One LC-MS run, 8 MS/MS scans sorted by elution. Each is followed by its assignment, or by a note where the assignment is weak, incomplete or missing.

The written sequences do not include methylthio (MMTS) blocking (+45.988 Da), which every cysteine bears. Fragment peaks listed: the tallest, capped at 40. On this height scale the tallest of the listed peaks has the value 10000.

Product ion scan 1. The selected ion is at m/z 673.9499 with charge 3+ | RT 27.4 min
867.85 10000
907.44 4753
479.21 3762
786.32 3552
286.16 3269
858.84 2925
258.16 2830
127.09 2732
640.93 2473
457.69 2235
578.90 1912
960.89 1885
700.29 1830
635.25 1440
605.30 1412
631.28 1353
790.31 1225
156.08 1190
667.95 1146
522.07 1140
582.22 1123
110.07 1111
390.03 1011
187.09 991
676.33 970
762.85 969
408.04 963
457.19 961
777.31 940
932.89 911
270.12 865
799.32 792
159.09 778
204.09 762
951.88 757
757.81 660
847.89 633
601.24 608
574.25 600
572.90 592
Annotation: 156.08 = y1, 270.12 = y2, 574.25 = y10^2, 700.29 = y12^2, 757.81 = y13^2, 786.32 = y14^2, 867.85 = y15^2, 578.90 = y15^3, 960.89 = y16^2, 640.93 = y16^3, 286.16 = b2, 932.89 = b16^2, 777.31 = y14-18^2, 858.84 = y15-18^2, 951.88 = y16-18^2, 258.16 = a2, 667.95 = prec-18^3, 110.07 = H immonium, 159.09 = W immonium
Leading candidate: VWYGDHDHSGHQGHHNH
Match confidence: 0.99
Calculated monoisotopic mass: 2018.8269 Da; Error: +0.5 ppm; Intensity explained: 57%; Taxon: Heligmosomoides polygyrus

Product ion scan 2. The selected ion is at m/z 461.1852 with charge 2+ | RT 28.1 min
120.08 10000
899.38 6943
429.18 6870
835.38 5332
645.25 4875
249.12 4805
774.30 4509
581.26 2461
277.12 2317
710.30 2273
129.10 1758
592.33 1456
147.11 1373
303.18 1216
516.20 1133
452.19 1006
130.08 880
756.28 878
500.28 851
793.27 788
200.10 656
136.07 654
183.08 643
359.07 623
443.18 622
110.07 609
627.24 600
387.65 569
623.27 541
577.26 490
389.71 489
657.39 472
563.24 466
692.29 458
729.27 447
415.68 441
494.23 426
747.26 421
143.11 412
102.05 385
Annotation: 147.11 = y1, 516.20 = y4, 645.25 = y5, 774.30 = y6, 387.65 = y6^2, 277.12 = b2, 581.26 = y5-64, 627.24 = y5-18, 710.30 = y6-64, 756.28 = y6-18, 249.12 = a2, 429.18 = prec-64^2, 102.05 = E immonium, 120.08 = F immonium
Leading candidate: FEEAM[+15.9949]EK, carrying a sodium ion in place of a proton (+21.982 Da) at an undetermined site
Match confidence: 0.90
Taxon: Heligmosomoides polygyrus

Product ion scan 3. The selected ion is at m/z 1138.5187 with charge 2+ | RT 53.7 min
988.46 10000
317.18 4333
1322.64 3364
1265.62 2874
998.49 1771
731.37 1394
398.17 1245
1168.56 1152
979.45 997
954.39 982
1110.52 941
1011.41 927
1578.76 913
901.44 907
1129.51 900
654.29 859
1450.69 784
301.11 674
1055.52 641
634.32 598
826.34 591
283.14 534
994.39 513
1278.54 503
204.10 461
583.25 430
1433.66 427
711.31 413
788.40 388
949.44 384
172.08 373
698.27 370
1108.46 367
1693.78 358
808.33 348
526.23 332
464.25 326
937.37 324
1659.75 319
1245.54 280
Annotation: 317.18 = y3, 464.25 = y4, 634.32 = y6, 731.37 = y7, 788.40 = y8, 901.44 = y9, 998.49 = y10, 1055.52 = y11, 1168.56 = y12, 1265.62 = y13, 1322.64 = y14, 1450.69 = y15, 1578.76 = y17, 1693.78 = y18, 988.46 = y21^2, 301.11 = b3, 398.17 = b4, 583.25 = b6, 698.27 = b7, 826.34 = b9, 954.39 = b10, 1011.41 = b11, 1108.46 = b12, 1278.54 = b14, 1433.66 = y15-17, 979.45 = y21-18^2, 808.33 = b9-18, 937.37 = b10-17, 994.39 = b11-17, 1129.51 = prec-18^2, 283.14 = PGQ internal, 526.23 = PGQDGA internal
Leading candidate: NGEPGQDGAQGPP[+15.9949]GPP[+15.9949]GPP[+15.9949]GFP[+15.9949]GK
Match confidence: 0.75

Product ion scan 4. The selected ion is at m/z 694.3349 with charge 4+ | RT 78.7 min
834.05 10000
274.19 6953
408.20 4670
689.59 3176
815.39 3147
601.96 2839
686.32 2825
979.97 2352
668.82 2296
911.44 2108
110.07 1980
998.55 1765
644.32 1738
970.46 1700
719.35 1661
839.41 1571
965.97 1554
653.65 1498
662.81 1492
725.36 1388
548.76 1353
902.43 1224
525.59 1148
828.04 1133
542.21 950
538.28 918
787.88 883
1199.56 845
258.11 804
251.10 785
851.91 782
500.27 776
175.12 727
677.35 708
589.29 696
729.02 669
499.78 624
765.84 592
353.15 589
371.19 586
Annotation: 175.12 = y1, 274.19 = y2, 589.29 = y5, 815.39 = y7, 408.20 = y7^2, 548.76 = y10^2, 662.81 = y12^2, 719.35 = y13^2, 787.88 = y14^2, 525.59 = y14^3, 851.91 = y16^2, 902.43 = y17^2, 601.96 = y17^3, 970.46 = b8, 1199.56 = b11, 668.82 = b12^2, 725.36 = b13^2, 839.41 = b15^2, 911.44 = b17^2, 979.97 = b18^2, 653.65 = b18^3, 729.02 = b20^3, 834.05 = b23^3, 542.21 = PEAED internal, 110.07 = H immonium
Leading candidate: NRLDEINDTGAHIIDSGHPEAEDVR as its M+1 isotope
Match confidence: 0.99
Calculated monoisotopic mass: 2772.3063 Da; Intensity explained: 75%; Taxon: Heligmosomoides polygyrus

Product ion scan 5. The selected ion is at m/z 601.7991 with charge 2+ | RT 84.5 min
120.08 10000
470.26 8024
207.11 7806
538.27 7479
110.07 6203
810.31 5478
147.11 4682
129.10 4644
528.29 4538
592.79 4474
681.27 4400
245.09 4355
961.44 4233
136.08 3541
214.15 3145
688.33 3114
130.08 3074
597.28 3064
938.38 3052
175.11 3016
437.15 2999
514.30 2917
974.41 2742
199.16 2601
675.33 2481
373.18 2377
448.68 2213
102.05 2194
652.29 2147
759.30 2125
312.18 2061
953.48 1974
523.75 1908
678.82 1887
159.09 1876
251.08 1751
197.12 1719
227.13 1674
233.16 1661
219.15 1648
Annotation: 147.11 = y1, 470.26 = y4, 688.33 = y6, 961.44 = y8, 214.15 = a2, 592.79 = prec-18^2, 102.05 = E immonium, 159.09 = W immonium
Leading candidate: QLSWSMPPEK
Match confidence: 0.55

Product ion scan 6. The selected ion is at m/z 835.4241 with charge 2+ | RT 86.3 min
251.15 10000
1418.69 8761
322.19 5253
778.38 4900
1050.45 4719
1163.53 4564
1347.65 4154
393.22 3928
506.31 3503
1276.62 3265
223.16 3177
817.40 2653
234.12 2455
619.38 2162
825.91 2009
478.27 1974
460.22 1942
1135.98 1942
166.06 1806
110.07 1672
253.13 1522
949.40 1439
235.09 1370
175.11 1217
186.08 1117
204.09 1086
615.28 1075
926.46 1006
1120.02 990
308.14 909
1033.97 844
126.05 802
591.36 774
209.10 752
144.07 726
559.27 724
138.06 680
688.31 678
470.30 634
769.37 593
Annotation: 949.40 = y7, 1050.45 = y8, 1163.53 = y9, 1276.62 = y10, 1347.65 = y11, 1418.69 = y12, 778.38 = y13^2, 251.15 = b2, 322.19 = b3, 393.22 = b4, 506.31 = b5, 769.37 = y13-18^2, 223.16 = a2, 825.91 = prec-18^2, 209.10 = HA internal, 110.07 = H immonium
Leading candidate: LHAALLTNSEEWER as its M+1 isotope
Match confidence: 0.99
Calculated monoisotopic mass: 1667.8267 Da; Intensity explained: 67%; Taxon: Heligmosomoides polygyrus

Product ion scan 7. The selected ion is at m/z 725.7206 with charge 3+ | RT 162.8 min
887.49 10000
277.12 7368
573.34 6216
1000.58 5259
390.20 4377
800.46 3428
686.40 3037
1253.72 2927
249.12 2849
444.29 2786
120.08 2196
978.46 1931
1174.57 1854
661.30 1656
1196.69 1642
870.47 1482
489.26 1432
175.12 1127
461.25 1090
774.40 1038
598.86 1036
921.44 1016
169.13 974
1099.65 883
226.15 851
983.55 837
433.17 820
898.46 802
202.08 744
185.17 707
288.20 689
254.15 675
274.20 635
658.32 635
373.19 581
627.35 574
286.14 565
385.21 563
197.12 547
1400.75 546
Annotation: 175.12 = y1, 444.29 = y4, 573.34 = y5, 800.46 = y7, 887.49 = y8, 1000.58 = y9, 1099.65 = y10, 1196.69 = y11, 598.86 = y11^2, 1253.72 = y12, 627.35 = y12^2, 1400.75 = y13, 277.12 = b2, 390.20 = b3, 489.26 = b4, 774.40 = b7, 921.44 = b8, 978.46 = b9, 1174.57 = b11, 870.47 = y8-17, 983.55 = y9-17, 249.12 = a2, 202.08 = SN internal, 254.15 = GPV internal, 286.14 = GDI internal, 385.21 = LVGD internal, 433.17 = GDIM[+15.9949] internal, 120.08 = F immonium
Leading candidate: FELVGDIM[+15.9949]GPVLSNIEGLVR as its M+1 isotope
Match confidence: 0.99
Calculated monoisotopic mass: 2173.1453 Da; Intensity explained: 84%; Taxon: Heligmosomoides polygyrus

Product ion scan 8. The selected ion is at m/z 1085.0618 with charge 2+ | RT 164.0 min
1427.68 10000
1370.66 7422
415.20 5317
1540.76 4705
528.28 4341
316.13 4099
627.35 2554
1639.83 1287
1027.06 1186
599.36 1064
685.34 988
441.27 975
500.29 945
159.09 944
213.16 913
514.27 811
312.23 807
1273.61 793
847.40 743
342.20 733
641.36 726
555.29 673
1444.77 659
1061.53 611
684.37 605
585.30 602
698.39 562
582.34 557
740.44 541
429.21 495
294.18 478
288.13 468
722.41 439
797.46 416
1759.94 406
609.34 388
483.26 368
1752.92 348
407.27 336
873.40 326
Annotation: 294.18 = y2, 555.29 = y5, 847.40 = y7, 1061.53 = y9, 1273.61 = y11, 1370.66 = y12, 1427.68 = y13, 1540.76 = y14, 1639.83 = y15, 1752.92 = y16, 316.13 = b2, 415.20 = b3, 528.28 = b4, 627.35 = b5, 740.44 = b6, 797.46 = b7, 609.34 = b5-18, 288.13 = a2, 500.29 = a4, 599.36 = a5, 213.16 = VL internal, 312.23 = VLV internal, 342.20 = EVL internal, 441.27 = EVLV internal, 159.09 = W immonium
Leading candidate: WEVLVIGPPDTLYEGGFFK as its M+2 isotope
Match confidence: 0.99
Calculated monoisotopic mass: 2166.1037 Da; Intensity explained: 85%; Taxon: Heligmosomoides polygyrus

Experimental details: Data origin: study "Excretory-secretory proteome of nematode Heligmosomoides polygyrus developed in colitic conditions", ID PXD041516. Material from Heligmosomoides polygyrus bakeri was analysed. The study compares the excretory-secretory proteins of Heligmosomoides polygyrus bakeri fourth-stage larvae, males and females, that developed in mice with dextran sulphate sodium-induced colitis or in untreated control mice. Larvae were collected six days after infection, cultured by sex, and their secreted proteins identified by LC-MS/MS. Experimental condition: material: excretory-secretory products; time: L4 stage (6 days post infection). Protease used: trypsin. Note that the instrument was LTQ Orbitrap Elite.